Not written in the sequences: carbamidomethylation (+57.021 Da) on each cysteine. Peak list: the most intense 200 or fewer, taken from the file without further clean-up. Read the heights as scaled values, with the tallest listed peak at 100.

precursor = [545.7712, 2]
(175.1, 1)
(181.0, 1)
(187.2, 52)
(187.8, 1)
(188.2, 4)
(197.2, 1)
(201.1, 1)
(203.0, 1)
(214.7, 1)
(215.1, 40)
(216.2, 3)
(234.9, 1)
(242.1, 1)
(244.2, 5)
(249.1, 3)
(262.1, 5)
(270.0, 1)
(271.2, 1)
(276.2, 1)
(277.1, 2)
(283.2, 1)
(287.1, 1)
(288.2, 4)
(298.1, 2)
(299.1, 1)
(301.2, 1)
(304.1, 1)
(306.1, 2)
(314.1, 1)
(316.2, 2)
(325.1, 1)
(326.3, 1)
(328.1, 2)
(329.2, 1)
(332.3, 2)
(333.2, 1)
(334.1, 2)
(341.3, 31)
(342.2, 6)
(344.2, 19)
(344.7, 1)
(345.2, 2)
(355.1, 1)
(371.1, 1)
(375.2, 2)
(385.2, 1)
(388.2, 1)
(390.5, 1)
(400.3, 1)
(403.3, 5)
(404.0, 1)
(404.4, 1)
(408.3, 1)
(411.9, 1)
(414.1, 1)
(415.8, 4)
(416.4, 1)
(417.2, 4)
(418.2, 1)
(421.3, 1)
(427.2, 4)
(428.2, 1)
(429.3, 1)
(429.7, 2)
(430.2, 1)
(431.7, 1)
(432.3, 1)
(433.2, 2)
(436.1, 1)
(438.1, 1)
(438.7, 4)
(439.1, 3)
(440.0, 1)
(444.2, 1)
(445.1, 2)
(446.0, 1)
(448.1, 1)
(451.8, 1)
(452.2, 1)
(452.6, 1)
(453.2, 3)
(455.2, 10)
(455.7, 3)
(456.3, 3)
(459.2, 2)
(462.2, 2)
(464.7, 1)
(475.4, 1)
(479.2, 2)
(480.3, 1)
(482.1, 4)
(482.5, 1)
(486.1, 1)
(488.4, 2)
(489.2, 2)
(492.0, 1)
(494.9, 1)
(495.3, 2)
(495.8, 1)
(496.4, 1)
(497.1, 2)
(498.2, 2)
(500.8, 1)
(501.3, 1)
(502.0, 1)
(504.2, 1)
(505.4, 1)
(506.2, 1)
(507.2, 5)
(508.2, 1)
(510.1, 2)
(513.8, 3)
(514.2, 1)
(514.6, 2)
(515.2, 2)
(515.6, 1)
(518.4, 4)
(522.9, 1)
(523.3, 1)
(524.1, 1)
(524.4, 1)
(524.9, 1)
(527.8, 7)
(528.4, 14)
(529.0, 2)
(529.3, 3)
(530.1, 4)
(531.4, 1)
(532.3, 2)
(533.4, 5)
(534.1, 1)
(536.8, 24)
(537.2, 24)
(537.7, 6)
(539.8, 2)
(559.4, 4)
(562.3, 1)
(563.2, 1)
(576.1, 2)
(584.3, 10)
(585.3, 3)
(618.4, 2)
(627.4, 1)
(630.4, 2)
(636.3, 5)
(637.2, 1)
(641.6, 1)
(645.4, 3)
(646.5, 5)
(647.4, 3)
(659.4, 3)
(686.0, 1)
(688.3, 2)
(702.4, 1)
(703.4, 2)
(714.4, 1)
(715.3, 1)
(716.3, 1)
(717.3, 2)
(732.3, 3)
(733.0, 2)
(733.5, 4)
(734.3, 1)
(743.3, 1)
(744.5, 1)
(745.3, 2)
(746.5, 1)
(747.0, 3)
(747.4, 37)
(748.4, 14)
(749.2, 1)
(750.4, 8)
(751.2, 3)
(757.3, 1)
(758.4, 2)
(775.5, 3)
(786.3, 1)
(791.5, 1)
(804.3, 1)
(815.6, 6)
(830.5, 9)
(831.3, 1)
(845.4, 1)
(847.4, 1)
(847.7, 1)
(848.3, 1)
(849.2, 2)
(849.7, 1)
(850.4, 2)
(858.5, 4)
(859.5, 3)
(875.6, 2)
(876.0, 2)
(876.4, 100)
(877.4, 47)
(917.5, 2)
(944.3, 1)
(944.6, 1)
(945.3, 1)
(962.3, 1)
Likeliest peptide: TLEYENPPK [confident]
Mods: none; Formula: C49H75N11O17; Calculated mass: 1089.5342 Da; Precursor mass error: -5.9 ppm; Bond coverage: 6 of 8; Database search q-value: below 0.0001; Protein's organism: Prymnesium parvum; Neutral mass: 1089.528 Da
Matched peaks: 244.2 y2, 341.3 y3, 455.2 y4, 584.3 y5, 747.4 y6, 876.4 y7, 215.1 b2, 344.2 b3, 507.2 b4, 636.3 b5, 750.4 b6, 858.5 y7-H2O, 618.4 b5-H2O, 732.3 b6-H2O, 830.5 b7-NH3, 187.2 a2, 479.2 a4, 536.8 precursor-H2O++, 508.2 b4 iso1, 585.3 y5 iso1, 637.2 b5 iso1, 748.4 y6 iso1, 751.2 b6 iso1, 831.3 b7-NH3 iso1, 877.4 y7 iso1

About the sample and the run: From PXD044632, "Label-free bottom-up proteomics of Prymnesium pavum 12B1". Organism: Prymnesium parvum. Recorded for this sample: strain: 12B1; material: lyophilized cell pellet; extract: tryptic peptides (urea/SDS lysate). Digestion protease: trypsin. Instrument: Orbitrap Fusion (fragmentation by CID). Fragment tolerance: 0.5 m/z.